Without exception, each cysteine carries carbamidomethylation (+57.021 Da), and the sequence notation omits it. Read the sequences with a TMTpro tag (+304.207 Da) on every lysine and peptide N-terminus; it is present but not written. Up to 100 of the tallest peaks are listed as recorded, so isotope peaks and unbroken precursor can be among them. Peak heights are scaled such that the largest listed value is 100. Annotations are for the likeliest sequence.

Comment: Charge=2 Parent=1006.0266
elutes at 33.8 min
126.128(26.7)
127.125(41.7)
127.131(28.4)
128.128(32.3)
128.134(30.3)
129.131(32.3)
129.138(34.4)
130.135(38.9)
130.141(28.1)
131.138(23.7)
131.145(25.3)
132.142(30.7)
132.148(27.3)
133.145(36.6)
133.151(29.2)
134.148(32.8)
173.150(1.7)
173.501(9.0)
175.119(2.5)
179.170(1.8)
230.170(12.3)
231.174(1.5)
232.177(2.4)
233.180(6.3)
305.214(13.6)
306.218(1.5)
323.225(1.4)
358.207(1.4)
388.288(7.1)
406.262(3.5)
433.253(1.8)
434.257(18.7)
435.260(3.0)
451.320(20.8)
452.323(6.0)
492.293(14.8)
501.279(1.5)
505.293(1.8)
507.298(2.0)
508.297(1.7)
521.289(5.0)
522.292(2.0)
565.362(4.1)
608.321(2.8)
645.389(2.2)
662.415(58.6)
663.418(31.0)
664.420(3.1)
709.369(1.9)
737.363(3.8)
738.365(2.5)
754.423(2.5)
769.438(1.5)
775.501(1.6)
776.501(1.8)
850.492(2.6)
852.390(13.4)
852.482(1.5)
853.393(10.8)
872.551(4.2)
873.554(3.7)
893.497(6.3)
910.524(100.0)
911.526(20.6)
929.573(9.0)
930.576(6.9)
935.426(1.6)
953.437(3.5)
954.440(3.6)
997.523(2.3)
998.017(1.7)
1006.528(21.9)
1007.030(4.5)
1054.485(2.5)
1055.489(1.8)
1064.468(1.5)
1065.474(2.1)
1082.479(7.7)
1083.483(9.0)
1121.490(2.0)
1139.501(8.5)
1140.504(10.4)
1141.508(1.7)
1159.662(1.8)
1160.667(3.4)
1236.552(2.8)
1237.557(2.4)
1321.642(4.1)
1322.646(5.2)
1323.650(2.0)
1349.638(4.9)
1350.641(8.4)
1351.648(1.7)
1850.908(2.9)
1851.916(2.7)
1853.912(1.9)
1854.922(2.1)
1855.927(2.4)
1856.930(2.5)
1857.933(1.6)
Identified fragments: 451.320 -> y1 | 565.362 -> y2 | 662.415 -> y3 | 775.501 -> y4 | 872.551 -> y5 | 929.573 -> y6 | 1159.662 -> y8 | 434.257 -> b1 | 521.289 -> b2 | 608.321 -> b3 | 737.363 -> b4 | 852.390 -> b5 | 953.437 -> b6 | 1082.479 -> b7 | 1139.501 -> b8 | 1236.552 -> b9 | 1349.638 -> b10 | 645.389 -> y3-NH3 | 935.426 -> b6-H2O | 1064.468 -> b7-H2O | 1121.490 -> b8-H2O | 406.262 -> a1 | 709.369 -> a4 | 1054.485 -> a7 | 1321.642 -> a10 | 305.214 -> cleaved tag | 126.128 -> reporter | 127.125 -> reporter | 127.131 -> reporter | 128.128 -> reporter | 128.134 -> reporter | 129.131 -> reporter | 129.138 -> reporter | 130.135 -> reporter | 130.141 -> reporter | 131.138 -> reporter | 131.145 -> reporter | 132.142 -> reporter | 132.148 -> reporter | 133.145 -> reporter | 133.151 -> reporter | 134.148 -> reporter | 306.218 -> cleaved tag 13C | 435.260 -> b1 13C | 452.323 -> y1 13C | 522.292 -> b2 13C | 663.418 -> y3 13C | 664.420 -> y3 13C2 | 738.365 -> b4 13C | 853.393 -> b5 13C | 873.554 -> y5 13C | 930.576 -> y6 13C | 954.440 -> b6 13C | 1055.489 -> a7 13C | 1083.483 -> b7 13C | 1140.504 -> b8 13C | 1141.508 -> b8 13C2 | 1237.557 -> b9 13C | 1322.646 -> a10 13C | 1323.650 -> a10 13C2
Potential peptides:
1. ESSEDTEGPLPNK: 0.99
Molecular formula: C73[13C]14H141N17[15N]4O32
Calculated monoisotopic mass: 2010.0403 Da
Mass error: -0.8 ppm
Intensity explained: 75%
Organism: Rattus norvegicus
Observed mass: 2010.039 Da

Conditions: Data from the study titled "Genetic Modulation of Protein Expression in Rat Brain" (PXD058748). Organism: Rattus norvegicus. Sample conditions: material: whole brain. enzyme=trypsin. Spectra were acquired by HCD fragmentation; the instrument was Orbitrap Fusion.